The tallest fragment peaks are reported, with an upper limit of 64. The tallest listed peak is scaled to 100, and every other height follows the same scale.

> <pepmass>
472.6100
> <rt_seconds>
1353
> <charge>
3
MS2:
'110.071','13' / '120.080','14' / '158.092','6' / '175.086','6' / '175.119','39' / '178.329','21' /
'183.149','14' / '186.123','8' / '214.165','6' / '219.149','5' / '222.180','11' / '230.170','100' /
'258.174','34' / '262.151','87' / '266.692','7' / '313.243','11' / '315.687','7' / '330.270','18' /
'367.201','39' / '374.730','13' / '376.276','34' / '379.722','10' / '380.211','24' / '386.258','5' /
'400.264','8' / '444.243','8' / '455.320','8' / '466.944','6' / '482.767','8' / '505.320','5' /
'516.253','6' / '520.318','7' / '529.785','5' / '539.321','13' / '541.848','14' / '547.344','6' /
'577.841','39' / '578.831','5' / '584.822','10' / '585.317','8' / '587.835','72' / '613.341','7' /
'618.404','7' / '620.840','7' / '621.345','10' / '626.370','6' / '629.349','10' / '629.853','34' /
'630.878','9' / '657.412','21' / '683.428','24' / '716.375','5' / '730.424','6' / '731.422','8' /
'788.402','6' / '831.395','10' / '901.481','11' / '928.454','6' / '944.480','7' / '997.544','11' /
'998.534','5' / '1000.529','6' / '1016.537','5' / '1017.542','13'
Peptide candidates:
1. K(tmt)PIDSLRDSR (prob. 85%)
2. (tmt)-KPIDSLRDSR (prob. 5%)
The doubt is over which residue is modified.
Modified residues: a TMT 6/10/11-plex tag on K1
Calculated mass: 1414.8095 Da
Precursor mass error: -0.9 ppm
Share of listed intensity explained: 40%
Source protein: Serine/arginine repetitive matrix protein 2 (SRRM2, Q9UQ35)
Location: 2680-2689
Protein's organism: Homo sapiens
Residues whose order the peaks leave open: I3-D4, S5-D8
Annotation under the best match:
| m/z | ion |
|---|---|
| 158.092 | y1-NH3 |
| 175.119 | y1 |
| 230.170 | intact tag |
| 262.151 | y2 |
| 330.270 | a1 |
| 367.201 | y6++ |
| 455.320 | b2 |
| 516.253 | y4-NH3 |
| 529.785 | y9++ |
| 577.841 | b8++ |
| 683.428 | b4 |
| 716.375 | y6-NH3 |
| 831.395 | y7-NH3 |
| 944.480 | y8-NH3 |

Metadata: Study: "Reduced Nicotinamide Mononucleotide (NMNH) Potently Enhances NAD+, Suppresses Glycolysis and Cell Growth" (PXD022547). The sample was obtained from Homo sapiens. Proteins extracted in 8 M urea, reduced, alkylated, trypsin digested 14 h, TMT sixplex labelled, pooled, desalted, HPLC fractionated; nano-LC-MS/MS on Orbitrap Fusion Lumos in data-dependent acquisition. Sample details: material: cultured cells. Protein digestion was performed with trypsin. Spectra from Orbitrap Fusion Lumos, fragmentation method HCD.